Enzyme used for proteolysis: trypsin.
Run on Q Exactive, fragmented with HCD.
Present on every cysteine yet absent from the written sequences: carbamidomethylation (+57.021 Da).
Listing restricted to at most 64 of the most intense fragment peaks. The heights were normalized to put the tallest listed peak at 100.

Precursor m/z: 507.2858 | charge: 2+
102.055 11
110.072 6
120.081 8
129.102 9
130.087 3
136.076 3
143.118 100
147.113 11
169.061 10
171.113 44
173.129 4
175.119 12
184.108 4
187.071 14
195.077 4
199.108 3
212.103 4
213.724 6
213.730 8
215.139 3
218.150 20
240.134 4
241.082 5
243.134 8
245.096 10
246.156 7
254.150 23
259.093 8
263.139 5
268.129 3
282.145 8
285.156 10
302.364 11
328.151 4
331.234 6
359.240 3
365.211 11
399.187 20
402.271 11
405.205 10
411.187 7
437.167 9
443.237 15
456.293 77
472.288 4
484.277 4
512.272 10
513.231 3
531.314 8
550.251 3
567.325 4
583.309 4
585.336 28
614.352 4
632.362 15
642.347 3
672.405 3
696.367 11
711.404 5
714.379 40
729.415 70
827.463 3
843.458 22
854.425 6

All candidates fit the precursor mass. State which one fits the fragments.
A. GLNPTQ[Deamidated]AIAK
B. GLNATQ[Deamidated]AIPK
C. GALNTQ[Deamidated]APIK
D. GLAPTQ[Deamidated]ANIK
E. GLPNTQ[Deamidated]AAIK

A. Counting the matched b and y ions gives 11 for A, 6 for B, 1 for C, 3 for D and 7 for E.

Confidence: 99%
Marked peaks: 147.113 -> y1 | 218.150 -> y2 | 331.234 -> y3 | 402.271 -> y4 | 531.314 -> y5 | 632.362 -> y6 | 729.415 -> y7 | 365.211 -> y7++ | 843.458 -> y8 | 171.113 -> b2 | 285.156 -> b3 | 129.102 -> y1-H2O | 130.087 -> y1-NH3 | 614.352 -> y6-H2O | 711.404 -> y7-H2O | 268.129 -> b3-NH3 | 143.118 -> a2 | 184.108 -> internal-NP-CO | 199.108 -> internal-PT | 212.103 -> internal-NP | 328.151 -> internal-PTQ[Deamidated] | 399.187 -> internal-PTQ[Deamidated]A | 512.272 -> internal-PTQ[Deamidated]AI | 583.309 -> internal-PTQ[Deamidated]AIA